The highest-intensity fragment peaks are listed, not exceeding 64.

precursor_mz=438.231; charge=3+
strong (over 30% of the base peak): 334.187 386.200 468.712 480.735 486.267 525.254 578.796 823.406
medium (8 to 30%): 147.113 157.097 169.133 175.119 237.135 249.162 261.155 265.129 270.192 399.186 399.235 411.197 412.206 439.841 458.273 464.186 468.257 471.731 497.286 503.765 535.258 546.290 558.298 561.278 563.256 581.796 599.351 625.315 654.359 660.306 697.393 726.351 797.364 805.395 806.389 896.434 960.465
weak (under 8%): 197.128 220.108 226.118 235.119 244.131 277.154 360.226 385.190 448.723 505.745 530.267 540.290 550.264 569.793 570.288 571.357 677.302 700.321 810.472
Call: [Carbamyl]-IPVHPNDHVNK (very strong, 99%)
Modified residues: carbamylation on the N-terminus
Calculated mass: 1311.6684 Da
Share of listed intensity explained: 51%
Backbone bonds with an ion: 9 of 10
Organism: Homo sapiens
What each peak is: 147.113 -> y1, 261.155 -> y2, 360.226 -> y3, 497.286 -> y4, 726.351 -> y6, 823.406 -> y7, 412.206 -> y7 2+, 960.465 -> y8, 480.735 -> y8 2+, 530.267 -> y9 2+, 578.796 -> y10 2+, 386.200 -> y10 3+, 157.097 -> b1, 244.131 -> y2-NH3, 805.395 -> y7-H2O, 471.731 -> y8-H2O 2+, 569.793 -> y10-H2O 2+, 570.288 -> y10-NH3 2+, 169.133 -> PV-CO internal, 197.128 -> PV internal, 235.119 -> HP internal, 237.135 -> VH internal, 334.187 -> PVH internal, 464.186 -> HPND internal, 563.256 -> PNDHV internal, 660.306 -> PVHPND internal, 677.302 -> PNDHVN internal

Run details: The sample comes from Homo sapiens. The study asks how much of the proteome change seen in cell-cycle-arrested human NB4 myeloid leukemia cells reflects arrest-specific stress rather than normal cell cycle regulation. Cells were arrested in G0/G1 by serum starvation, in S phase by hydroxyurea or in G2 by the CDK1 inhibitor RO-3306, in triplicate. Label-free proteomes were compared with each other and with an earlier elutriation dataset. Sample conditions: strain: NB4; material: cells; medium: RPMI-1640; method: label-free nanoLC-MS/MS, Q Exactive, Top10 HCD. Protease used: trypsin. Peptide fragmentation: HCD.